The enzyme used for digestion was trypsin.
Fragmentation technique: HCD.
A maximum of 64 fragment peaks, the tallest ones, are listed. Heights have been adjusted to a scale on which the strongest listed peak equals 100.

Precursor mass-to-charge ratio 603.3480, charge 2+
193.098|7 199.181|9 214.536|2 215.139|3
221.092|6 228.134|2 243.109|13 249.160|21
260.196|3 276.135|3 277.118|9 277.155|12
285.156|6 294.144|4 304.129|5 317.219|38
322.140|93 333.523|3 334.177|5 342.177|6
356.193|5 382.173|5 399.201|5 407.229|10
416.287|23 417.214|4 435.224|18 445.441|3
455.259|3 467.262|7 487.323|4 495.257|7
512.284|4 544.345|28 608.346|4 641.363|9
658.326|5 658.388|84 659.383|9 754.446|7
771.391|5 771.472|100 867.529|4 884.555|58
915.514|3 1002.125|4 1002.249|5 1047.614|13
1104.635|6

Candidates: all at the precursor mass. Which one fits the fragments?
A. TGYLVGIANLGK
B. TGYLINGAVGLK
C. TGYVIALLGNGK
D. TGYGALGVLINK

TGYLINGAVGLK, option B. Match counts for b and y ions: 7 for A, 12 for B, 4 for C and 5 for D.

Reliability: secure
Assigned peaks:
193.10 int GY-28
221.09 int GY
228.13 int IN
243.11 int NGA
249.16 int YL-28
260.20 y2
277.16 int YL
285.16 int ING
294.14 a3
304.13 b3-18
317.22 y3
322.14 b3
334.18 int GYL
342.18 int NGAV
356.19 int INGA
407.23 a4
416.29 y4
417.21 b4-18
435.22 b4
487.32 y5
544.35 y6
641.36 y7-17
658.39 y7
754.45 y8-17
771.47 y8
867.53 y9-17
884.56 y9
1047.61 y10
1104.64 y11